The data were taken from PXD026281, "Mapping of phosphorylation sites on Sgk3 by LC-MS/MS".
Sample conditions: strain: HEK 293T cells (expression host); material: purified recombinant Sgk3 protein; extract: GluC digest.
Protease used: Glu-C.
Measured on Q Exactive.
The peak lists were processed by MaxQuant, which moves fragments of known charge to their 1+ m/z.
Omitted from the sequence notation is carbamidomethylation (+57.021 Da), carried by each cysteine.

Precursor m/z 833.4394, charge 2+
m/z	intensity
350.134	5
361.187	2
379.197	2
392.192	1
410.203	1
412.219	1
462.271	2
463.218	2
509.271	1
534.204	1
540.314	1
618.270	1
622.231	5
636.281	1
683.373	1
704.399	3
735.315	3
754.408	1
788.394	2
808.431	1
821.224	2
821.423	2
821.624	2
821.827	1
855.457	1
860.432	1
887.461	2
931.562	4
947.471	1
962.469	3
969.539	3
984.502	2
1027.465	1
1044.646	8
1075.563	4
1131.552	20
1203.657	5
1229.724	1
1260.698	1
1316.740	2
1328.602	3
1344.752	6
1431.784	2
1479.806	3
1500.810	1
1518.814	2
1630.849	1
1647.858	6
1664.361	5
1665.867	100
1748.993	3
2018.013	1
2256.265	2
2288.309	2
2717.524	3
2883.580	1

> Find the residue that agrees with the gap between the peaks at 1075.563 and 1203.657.
gap=128.094; residue=lysine (K); residue mass=128.095

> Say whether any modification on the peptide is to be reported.
Modifications to report: none.

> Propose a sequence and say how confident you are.
GEYIKLKVIGQDSSE (near certain, 99%)

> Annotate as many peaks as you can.
350.134 b_3+, 463.218 b_4+, 622.231 y_6+, 704.399 b_6+, 735.315 y_7+, 931.562 b_8+, 1044.646 b_9+, 1075.563 y_10+, 1203.657 y_11+, 1229.724 b_11+, 1316.740 y_12+, 1344.752 b_12+, 1431.784 b_13+, 1479.806 y_13+, 1500.810 b_14-H2O+, 1518.814 b_14+, 1665.867 parent+

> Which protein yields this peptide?
Small ubiquitin-related modifier 1 (SUMO1, P63165), residues 19 to 33.

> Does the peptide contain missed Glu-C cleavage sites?
1 in total, after E2.

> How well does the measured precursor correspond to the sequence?
Calculated m/z 833.4383 implies an error of +1.3 ppm.

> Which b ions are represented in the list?
b3, b4, b6, b8, b9, b11, b12, b13 and b14.